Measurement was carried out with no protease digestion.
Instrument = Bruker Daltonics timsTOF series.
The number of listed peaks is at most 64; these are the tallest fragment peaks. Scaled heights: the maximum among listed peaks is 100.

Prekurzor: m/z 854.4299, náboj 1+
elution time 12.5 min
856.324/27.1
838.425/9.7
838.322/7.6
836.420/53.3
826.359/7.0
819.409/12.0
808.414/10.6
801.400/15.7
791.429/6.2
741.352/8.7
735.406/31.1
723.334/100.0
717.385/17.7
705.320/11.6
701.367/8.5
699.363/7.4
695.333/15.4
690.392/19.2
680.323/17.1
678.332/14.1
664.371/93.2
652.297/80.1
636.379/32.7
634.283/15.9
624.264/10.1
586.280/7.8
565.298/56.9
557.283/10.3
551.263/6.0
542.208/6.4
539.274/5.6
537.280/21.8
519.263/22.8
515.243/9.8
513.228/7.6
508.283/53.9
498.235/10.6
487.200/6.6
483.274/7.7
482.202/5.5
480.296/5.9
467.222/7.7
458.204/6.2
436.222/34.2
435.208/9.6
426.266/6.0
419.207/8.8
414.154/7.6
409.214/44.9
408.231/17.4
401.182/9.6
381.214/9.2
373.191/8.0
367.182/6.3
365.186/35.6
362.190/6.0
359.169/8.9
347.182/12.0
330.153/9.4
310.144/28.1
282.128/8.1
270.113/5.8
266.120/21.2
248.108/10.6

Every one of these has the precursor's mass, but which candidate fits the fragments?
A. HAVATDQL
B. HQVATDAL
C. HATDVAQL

Best fit: B

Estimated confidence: 99%
Annotation:
266.120  b2
365.186  b3
408.231  a4
419.207  y4
436.222  b4
519.263  b5-H2O
537.280  b5
634.283  b6-H2O
652.297  b6
695.333  a7
699.363  y7-H2O
705.320  b7-H2O
717.385  y7
723.334  b7
836.420  prec-H2O